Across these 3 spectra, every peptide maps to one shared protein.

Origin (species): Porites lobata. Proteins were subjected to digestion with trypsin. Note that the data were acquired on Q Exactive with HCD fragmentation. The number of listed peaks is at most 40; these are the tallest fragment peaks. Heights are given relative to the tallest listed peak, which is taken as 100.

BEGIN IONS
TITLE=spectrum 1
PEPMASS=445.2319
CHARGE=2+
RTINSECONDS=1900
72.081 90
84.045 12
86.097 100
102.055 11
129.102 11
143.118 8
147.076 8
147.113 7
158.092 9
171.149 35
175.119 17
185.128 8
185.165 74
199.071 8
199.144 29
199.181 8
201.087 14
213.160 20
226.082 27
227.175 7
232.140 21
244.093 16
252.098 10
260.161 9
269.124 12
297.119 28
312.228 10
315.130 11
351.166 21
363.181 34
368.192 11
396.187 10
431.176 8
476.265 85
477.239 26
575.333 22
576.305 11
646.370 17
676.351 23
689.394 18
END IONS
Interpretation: ENAVIMGR
Reliability: almost certain
Fragment annotation:
mz,ion
72.081,imm. V
84.045,imm. E-H2O
86.097,imm. L/I
102.055,a1
158.092,y1-NH3
175.119,y1
185.165,VI-CO internal
213.160,VI internal
226.082,b2-H2O
232.140,y2
244.093,b2
297.119,b3-H2O
315.130,b3
363.181,y3
396.187,b4-H2O
476.265,y4
575.333,y5
646.370,y6

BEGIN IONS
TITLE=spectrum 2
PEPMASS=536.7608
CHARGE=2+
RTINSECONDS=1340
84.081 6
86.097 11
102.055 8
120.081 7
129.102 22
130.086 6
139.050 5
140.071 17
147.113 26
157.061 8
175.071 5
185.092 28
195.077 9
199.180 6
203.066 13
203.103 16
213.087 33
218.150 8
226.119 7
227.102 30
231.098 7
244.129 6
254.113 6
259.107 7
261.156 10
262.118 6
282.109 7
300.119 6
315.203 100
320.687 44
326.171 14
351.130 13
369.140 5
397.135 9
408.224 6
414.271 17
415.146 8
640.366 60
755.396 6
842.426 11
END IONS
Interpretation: ETSDPEVPAK
Reliability: almost certain
Fragment annotation:
mz,ion
84.081,imm. K-NH3
102.055,a1
129.102,y1-H2O
130.086,y1-NH3
147.113,y1
175.071,SD-CO internal
203.066,SD internal
203.103,a2
213.087,b2-H2O
218.150,y2
227.102,PE internal
231.098,b2
300.119,b3-H2O
315.203,y3
320.687,y6(2+)
326.171,PEV internal
414.271,y4
415.146,b4-H2O
640.366,y6
755.396,y7
842.426,y8

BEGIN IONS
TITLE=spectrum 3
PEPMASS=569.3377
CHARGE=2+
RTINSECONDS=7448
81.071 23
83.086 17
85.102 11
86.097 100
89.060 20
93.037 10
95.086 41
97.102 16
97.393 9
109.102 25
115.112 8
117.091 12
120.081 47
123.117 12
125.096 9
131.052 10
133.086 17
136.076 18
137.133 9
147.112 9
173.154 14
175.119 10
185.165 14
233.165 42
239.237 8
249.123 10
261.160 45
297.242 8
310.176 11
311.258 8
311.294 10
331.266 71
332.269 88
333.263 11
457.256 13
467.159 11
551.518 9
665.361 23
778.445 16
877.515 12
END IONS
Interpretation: IFVIGGAAVYK
Reliability: almost certain
Fragment annotation:
mz,ion
86.097,imm. L/I
120.081,imm. F
136.076,imm. Y
147.112,y1
233.165,a2
261.160,b2
310.176,y2
665.361,y7
778.445,y8
877.515,y9

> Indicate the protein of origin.
dihydrofolate reductase (PLOB_00031405, A0ABN8NWB1).

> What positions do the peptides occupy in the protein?
ENAVIMGR (48-55), IFVIGGAAVYK (111-121), ETSDPEVPAK (157-166).

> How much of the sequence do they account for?
29 of 183 residues (16%).